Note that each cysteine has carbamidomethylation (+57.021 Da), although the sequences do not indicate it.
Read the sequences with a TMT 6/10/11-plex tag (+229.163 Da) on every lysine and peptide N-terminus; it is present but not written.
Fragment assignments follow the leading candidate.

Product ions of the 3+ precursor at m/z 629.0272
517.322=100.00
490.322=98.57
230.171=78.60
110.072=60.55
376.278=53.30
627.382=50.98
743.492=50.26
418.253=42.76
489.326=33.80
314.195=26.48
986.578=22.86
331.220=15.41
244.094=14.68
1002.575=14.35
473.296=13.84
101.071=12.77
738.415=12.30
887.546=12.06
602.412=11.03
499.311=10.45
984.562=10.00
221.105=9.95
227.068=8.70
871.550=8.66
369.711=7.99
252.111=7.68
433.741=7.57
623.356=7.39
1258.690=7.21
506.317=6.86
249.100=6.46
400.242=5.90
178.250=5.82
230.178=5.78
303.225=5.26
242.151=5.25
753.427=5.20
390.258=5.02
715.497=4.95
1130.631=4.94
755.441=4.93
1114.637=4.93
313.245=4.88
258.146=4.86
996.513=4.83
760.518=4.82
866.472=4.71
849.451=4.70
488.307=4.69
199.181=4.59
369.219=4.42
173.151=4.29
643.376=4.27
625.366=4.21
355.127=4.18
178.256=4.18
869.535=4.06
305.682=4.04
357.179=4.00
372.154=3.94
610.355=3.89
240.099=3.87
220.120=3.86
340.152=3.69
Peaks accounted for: no assignments
Top hit: not identified
Neutral mass: 1884.060 Da

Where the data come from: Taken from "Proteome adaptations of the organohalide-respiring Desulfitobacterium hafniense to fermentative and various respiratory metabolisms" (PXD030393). Sample organism: Desulfitobacterium hafniense DCB-2. Sample details: strain: DCB-2; material: cells; extract: OFF-Gel peptide fraction; fraction: 09. Protease for the digest: trypsin. Fragment spectra were generated by HCD and measured on Orbitrap Fusion Lumos.